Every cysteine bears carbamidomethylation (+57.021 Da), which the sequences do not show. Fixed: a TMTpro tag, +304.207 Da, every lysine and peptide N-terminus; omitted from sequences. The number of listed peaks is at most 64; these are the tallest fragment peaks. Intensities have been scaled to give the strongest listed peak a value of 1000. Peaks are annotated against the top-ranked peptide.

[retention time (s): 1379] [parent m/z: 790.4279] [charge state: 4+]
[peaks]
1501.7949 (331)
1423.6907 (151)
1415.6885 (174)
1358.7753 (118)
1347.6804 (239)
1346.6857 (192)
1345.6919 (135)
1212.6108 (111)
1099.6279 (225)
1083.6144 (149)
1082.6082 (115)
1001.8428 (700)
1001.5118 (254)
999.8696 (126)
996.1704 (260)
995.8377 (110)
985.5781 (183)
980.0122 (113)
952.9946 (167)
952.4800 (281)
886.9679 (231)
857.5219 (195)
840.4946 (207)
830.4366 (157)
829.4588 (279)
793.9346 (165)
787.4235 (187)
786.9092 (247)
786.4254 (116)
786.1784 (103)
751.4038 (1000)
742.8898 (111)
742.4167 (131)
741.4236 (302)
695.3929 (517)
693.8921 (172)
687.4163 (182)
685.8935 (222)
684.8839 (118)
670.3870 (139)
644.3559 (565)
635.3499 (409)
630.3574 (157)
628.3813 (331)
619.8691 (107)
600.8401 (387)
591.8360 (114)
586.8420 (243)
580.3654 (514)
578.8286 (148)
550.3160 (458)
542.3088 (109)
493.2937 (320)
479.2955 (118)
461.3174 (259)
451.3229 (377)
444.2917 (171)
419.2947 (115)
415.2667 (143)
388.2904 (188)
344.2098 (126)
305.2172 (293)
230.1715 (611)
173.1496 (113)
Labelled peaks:
| m/z | ion |
|---|---|
| 451.3229 | y1+ |
| 580.3654 | y2+ |
| 695.3929 | y3+ |
| 628.3813 | y5++ |
| 685.8935 | y6++ |
| 793.9346 | y8++ |
| 829.4588 | y9++ |
| 886.9679 | y10++ |
| 980.0122 | y12++ |
| 461.3174 | b1+ |
| 687.4163 | b3+ |
| 344.2098 | b3++ |
| 857.5219 | b5+ |
| 985.5781 | b6+ |
| 493.2937 | b6++ |
| 1099.6279 | b7+ |
| 550.3160 | b7++ |
| 600.8401 | b8++ |
| 644.3559 | b9++ |
| 693.8921 | b10++ |
| 1501.7949 | b11+ |
| 751.4038 | b11++ |
| 830.4366 | b13++ |
| 952.4800 | b15++ |
| 619.8691 | y5-NH3++ |
| 670.3870 | b3-NH3+ |
| 741.4236 | b4-NH3+ |
| 840.4946 | b5-NH3+ |
| 1082.6082 | b7-NH3+ |
| 591.8360 | b8-H2O++ |
| 635.3499 | b9-H2O++ |
| 684.8839 | b10-H2O++ |
| 742.8898 | b11-NH3++ |
| 1345.6919 | b19-H2O++ |
| 786.1784 | precursor-NH3++++ |
| 305.2172 | whole tag |
| 786.4254 | precursor-NH3++++ M+1 |
| 1083.6144 | b7-NH3+ M+1 |
Sequence: RPEAVQNTSVDASEDQKDEK (confident, 99%)
Mods: only the fixed ones
Chemical formula: C114[13C]21H223N31[15N]6O48
Calculated monoisotopic mass: 3157.6673 Da
Mass error: +4.8 ppm
Matched intensity: 65%
Neutral mass: 3157.682 Da
Order taken from the database: P2-E3, A4-V5, Q16-K17

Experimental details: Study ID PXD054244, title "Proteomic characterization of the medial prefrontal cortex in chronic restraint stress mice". The analysed material came from Mus musculus. Sample details: material: medial prefrontal cortex. Protein digestion was performed with trypsin. The mass spectrometer was Orbitrap Fusion Lumos.